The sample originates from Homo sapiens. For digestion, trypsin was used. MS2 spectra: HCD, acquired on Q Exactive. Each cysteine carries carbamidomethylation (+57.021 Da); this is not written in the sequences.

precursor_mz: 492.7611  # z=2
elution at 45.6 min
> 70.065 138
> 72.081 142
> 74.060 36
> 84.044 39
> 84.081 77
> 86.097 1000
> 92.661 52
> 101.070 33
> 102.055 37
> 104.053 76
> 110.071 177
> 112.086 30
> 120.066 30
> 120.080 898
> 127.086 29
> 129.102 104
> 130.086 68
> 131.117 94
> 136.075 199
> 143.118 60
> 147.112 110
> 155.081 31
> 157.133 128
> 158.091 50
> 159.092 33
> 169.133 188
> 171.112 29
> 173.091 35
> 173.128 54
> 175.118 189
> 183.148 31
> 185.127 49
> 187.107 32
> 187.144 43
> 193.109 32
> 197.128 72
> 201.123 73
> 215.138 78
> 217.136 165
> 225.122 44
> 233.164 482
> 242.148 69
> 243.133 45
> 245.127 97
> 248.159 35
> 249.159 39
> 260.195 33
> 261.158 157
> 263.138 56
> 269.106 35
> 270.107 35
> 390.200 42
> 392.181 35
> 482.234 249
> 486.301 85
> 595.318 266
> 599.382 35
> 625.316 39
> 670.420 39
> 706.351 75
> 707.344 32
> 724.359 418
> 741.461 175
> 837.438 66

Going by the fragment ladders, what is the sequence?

For the precursor at m/z 492.7611 in charge state 2+, the neutral mass is 983.508 Da.

y-ion ladder, read starting at the C-terminus, from H2O plus a proton (19.018):
y1 175.118: +156.100 = R
y? 482.234: +307.116 = possibly C(+57.02) + F
y? 595.318: +113.084 = L/I
y? 724.359: +129.041 = E
y? 837.438: +113.079 = L/I
Subtract the last y ion from the whole peptide (MH+): 147.08 = F

Starting from a proton (1.007), the b series reads from the N-terminus:
b2 261.158: +260.151 = possibly F + L/I
b3 390.200: +129.042 = E

Sequence with mass gaps: FLEL{307.116}R. Mass does not tell L from I, so L stands for either.

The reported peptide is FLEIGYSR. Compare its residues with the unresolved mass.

The gap of 307.116 is GYS, calculated 307.117.
The peptide's calculated mass is 983.508 Da.

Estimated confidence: 99%
Peak identities: E-H2O immonium 84.04, L/I immonium 86.10, E immonium 102.06, R-NH3 immonium 112.09, F immonium 120.08, Y immonium 136.08, int(IG-CO) 143.12, y1-NH3 158.09, int(IG) 171.11, y1 175.12, int(LE-CO) 215.14, int(LE-H2O) 225.12, a2 233.16, int(LE) 243.13, y2-NH3 245.13, b2 261.16, b3 390.20, y4 482.23, y5 595.32, y6-H2O 706.35, y6 724.36, y7 837.44